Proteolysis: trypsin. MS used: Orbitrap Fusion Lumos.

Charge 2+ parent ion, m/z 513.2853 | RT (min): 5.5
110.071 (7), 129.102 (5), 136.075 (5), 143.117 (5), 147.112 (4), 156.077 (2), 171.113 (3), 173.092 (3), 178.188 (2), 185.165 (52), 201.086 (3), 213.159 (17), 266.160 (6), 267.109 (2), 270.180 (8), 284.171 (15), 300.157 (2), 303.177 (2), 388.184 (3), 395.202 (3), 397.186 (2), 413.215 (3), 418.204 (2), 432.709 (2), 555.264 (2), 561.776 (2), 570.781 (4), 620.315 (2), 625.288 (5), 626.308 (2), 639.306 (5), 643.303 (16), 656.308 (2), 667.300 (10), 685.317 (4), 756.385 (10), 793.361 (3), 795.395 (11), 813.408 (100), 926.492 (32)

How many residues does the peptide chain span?
9 residues long.

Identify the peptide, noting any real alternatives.
VLGLETEHK
Probability correct: 0.99
Not ruled out: none in contention

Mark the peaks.
110.071: immonium H | 129.102: y1-H2O | 143.117: int(LG-CO) | 147.112: y1 | 171.113: int(LG) | 185.165: a2 | 213.159: b2 | 266.160: y2-H2O | 267.109: int(EH) | 270.180: b3 | 284.171: y2 | 300.157: int(GLE) | 395.202: y3-H2O | 413.215: y3 | 625.288: y5-H2O | 643.303: y5 | 756.385: y6 | 795.395: y7-H2O | 813.408: y7 | 926.492: y8

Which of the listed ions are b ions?
b2 and b3.

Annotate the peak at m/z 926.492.
The identity of the m/z 926.492 peak is y8: the last 8 residues (LGLETEHK), charge 1+.

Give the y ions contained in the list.
y1, y2, y3, y5, y6, y7 and y8.